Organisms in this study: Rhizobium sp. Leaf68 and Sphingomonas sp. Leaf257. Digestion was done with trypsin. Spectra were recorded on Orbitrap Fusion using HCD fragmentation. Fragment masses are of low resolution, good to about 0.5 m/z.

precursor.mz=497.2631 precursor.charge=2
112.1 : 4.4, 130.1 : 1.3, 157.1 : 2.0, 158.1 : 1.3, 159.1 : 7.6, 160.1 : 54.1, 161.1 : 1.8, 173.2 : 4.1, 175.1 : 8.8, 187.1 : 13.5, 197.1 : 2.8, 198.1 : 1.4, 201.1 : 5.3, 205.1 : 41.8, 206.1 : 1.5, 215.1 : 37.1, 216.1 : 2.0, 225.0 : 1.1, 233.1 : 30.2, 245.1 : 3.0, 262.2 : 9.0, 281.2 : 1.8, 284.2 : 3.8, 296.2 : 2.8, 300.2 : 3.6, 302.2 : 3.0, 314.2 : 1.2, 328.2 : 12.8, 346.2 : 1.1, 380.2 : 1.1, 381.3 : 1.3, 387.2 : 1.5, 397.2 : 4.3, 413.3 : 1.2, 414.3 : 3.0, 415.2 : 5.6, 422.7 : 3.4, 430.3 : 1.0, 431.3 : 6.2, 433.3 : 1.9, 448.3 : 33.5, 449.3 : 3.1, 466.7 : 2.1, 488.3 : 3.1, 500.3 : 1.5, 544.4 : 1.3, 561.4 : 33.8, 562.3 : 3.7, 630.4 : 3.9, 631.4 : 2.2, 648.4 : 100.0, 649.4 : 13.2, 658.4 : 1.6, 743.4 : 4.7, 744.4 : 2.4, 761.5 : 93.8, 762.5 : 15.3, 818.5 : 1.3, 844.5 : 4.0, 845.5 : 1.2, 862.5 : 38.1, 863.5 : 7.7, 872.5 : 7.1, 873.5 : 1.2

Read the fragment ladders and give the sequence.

For precursor m/z 497.2631 and charge 2+: neutral mass 992.512 Da.

Here is the y series, read from the C-terminus and starting from water plus a proton (19.018):
y1 175.1: +156.1 = R
y2 262.2: +87.1 = S
y3 448.3: +186.1 = W
y4 561.4: +113.1 = L/I
y5 648.4: +87.0 = S
y6 761.5: +113.1 = L/I
y7 862.5: +101.0 = T
Subtracting the last y ion from MH+: 131.0 = M

Reading from the N-terminal end, the b series starts at a proton (1.007):
b2 233.1: +232.1 = a gap, perhaps M + T
b4 433.3: +200.2 = a gap, perhaps A + E, or L/I + S, or T + V

MTLSLWSR is the matched peptide, and its calculated mass is 992.511 Da. The steps do not tell L from I, so the letters chosen there are not shown by the ladders.

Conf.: 99%
Ion assignments:
  175.1 y1 +R
  262.2 y2 +S
  448.3 y3 +W
  561.4 y4 +L
  648.4 y5 +S
  761.5 y6 +L
  862.5 y7 +T
  233.1 b2 +MT
  433.3 b4 +LS
  245.1 y2-NH3
  431.3 y3-NH3
  630.4 y5-H2O
  743.4 y6-H2O
  844.5 y7-H2O
  215.1 b2-H2O
  328.2 b3-H2O
  415.2 b4-H2O
  205.1 a2
  488.3 precursor-H2O²⁺
  159.1 imm(W)
  449.3 y3+i
  562.3 y4+i
  649.4 y5+i
  762.5 y6+i
  863.5 y7+i